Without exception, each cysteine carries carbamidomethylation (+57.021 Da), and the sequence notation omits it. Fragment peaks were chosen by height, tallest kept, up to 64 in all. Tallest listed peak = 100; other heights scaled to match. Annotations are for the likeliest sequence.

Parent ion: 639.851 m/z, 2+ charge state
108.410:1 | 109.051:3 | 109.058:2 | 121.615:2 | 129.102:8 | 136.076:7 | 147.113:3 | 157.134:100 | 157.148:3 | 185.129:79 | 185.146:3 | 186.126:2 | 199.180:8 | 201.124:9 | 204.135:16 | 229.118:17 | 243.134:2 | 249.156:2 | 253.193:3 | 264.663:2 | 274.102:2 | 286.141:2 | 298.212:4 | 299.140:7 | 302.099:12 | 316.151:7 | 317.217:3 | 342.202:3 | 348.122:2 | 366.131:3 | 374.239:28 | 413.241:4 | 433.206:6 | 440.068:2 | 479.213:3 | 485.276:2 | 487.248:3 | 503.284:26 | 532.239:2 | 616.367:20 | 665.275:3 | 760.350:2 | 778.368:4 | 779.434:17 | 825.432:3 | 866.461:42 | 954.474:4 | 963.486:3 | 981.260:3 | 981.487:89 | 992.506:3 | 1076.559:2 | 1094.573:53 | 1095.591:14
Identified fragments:
| m/z | ion |
|---|---|
| 147.113 | y1 |
| 204.135 | y2 |
| 317.217 | y3 |
| 374.239 | y4 |
| 503.284 | y5 |
| 616.367 | y6 |
| 779.434 | y7 |
| 866.461 | y8 |
| 981.487 | y9 |
| 1094.573 | y10 |
| 185.129 | b2 |
| 298.212 | b3 |
| 413.241 | b4 |
| 129.102 | y1-H2O |
| 485.276 | y5-H2O |
| 963.486 | y9-H2O |
| 1076.559 | y10-H2O |
| 157.134 | a2 |
| 201.124 | internal ID-CO |
| 229.118 | internal ID |
| 243.134 | internal IE |
| 316.151 | internal IDS |
| 342.202 | internal LID |
| 348.122 | internal DSY-H2O |
| 366.131 | internal DSY |
| 479.213 | internal IDSY |
| 136.076 | immonium Y |
Likeliest peptide: ALIDSYIEGLGK (prob. 0.99)
Theoretical neutral mass: 1277.6867 Da
Matched intensity: 84%
Bond coverage: 10 of 11
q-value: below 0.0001
Precursor neutral mass: 1277.687 Da

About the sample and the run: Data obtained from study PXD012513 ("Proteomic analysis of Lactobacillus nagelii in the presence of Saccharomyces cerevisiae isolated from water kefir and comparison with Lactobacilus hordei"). The sample: organism: Liquorilactobacillus hordei; strain: TMW 1.1822; material: whole culture cells; treatment: none (single culture); time: 10 hour; medium: water kefir medium. Peptides were generated by digestion with trypsin. Mass spectrometer: Q Exactive HF. Fragmentation method: HCD.